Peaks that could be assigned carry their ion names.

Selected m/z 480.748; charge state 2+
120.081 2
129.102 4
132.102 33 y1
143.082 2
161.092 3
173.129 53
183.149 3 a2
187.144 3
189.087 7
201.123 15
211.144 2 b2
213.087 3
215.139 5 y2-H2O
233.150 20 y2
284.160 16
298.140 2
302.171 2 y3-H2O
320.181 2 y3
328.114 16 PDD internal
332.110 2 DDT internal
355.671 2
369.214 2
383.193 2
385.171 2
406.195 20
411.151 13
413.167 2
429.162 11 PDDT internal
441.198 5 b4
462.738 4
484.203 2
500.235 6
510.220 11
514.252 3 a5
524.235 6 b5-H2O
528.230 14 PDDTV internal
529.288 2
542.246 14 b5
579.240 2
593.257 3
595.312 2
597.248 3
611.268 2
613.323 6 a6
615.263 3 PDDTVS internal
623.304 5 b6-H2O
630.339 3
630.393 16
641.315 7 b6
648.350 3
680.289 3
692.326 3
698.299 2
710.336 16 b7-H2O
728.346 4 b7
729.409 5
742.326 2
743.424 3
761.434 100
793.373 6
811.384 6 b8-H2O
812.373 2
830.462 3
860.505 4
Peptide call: LPDDTVSTL
Confidence: high, 99%
Mods: none
Elemental formula: C41H69N9O17
Theoretical neutral mass: 959.4811 Da
Explained intensity: 35%
Bonds covered: 6 of 8
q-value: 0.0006
Protein match: Cytosolic 10-formyltetrahydrofolate dehydrogenase (ALDH1L1, O75891)
Position in protein: 155-163
Observed mass: 959.481 Da

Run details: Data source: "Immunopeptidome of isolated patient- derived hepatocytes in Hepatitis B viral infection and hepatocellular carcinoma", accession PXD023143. Taxonomy: Homo sapiens. Recorded for this sample: extract: HLA-I bound peptides (immunoprecipitation). Which protease was used? None; the peptides were measured undigested. Fragmentation was carried out by HCD, with Orbitrap Fusion Lumos as the instrument.